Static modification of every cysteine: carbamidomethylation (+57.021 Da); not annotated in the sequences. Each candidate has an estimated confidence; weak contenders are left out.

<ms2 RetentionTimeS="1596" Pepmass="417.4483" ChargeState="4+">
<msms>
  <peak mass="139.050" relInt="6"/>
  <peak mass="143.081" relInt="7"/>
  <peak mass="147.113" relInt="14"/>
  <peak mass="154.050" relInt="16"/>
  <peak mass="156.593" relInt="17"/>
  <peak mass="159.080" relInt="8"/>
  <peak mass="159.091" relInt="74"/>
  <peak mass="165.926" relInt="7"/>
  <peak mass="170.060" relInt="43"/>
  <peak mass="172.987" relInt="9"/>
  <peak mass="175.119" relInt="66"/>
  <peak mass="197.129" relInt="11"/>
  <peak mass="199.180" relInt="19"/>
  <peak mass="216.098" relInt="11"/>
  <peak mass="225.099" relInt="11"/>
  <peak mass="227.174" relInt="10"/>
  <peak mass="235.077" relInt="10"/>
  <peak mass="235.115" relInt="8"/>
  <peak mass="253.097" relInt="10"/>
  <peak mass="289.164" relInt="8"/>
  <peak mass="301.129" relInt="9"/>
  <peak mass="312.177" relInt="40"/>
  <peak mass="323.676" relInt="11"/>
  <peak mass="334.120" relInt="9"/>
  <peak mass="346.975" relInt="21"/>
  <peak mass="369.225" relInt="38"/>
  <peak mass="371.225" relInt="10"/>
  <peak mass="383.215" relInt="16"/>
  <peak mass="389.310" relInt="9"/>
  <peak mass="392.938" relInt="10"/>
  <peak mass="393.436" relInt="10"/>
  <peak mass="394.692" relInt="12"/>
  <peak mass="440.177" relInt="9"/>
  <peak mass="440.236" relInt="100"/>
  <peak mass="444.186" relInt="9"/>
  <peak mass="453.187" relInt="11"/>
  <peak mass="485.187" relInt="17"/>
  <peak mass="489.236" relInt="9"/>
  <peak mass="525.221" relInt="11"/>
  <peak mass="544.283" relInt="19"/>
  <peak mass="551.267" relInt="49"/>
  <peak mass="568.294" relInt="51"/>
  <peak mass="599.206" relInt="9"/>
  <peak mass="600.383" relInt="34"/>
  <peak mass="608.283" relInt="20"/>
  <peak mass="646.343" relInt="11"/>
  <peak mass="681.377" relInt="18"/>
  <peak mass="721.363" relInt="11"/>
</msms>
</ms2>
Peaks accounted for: 175.119 y1, 312.177 y2, 156.593 y2++, 383.215 y3, 440.236 y4, 568.294 y5, 681.377 y6, 334.120 b2, 551.267 y5-NH3, 485.187 b7-NH3++, 216.098 internal SQ, 225.099 internal HS, 301.129 internal YH, 525.221 internal YHHS, 159.091 immonium W
Possible sequences:
1. WM[+15.9949]YHHSQLQGAHR	98%
Modifications: oxidation on M2
Chemical formula: C73H103N25O19S
Monoisotopic mass: 1665.7583 Da
Error: +3.5 ppm
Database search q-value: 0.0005
Organism: Zalophus californianus

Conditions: Source organism: Zalophus californianus. The sample: material: cerebrospinal fluid; setting: stranded animals in rehabilitation, collected post-mortem. Digested with trypsin. The peptides were measured on Orbitrap Fusion Lumos.